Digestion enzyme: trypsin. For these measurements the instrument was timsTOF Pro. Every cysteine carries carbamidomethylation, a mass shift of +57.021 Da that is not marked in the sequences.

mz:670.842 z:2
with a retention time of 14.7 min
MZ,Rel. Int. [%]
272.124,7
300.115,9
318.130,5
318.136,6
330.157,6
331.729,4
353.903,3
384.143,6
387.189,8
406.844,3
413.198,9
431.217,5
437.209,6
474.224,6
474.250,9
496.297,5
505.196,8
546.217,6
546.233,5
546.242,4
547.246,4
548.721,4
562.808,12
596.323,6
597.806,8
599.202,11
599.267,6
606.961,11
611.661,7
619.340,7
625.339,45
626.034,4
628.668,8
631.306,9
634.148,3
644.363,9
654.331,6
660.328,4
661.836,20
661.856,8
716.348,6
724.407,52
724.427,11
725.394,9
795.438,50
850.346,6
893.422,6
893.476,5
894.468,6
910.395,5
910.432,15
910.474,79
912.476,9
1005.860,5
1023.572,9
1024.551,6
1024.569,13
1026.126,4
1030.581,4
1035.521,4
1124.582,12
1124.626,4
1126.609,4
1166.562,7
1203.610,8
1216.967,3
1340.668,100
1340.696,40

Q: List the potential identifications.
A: SETIDAVELAHR
Est. probability: 99%
Runners-up: none in contention

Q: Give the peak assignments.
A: 300.115 is b_3-18; 318.130 is b_3; 413.198 is b_4-18; 431.217 is b_4; 496.297 is y_4; 546.242 is b_5; 562.808 is y_10^2+; 599.267 is b_6-18; 625.339 is y_5; 661.836 is prec-18^2+; 716.348 is b_7; 724.407 is y_6; 795.438 is y_7; 910.474 is y_8; 1023.572 is y_9; 1124.626 is y_10; 1166.562 is b_11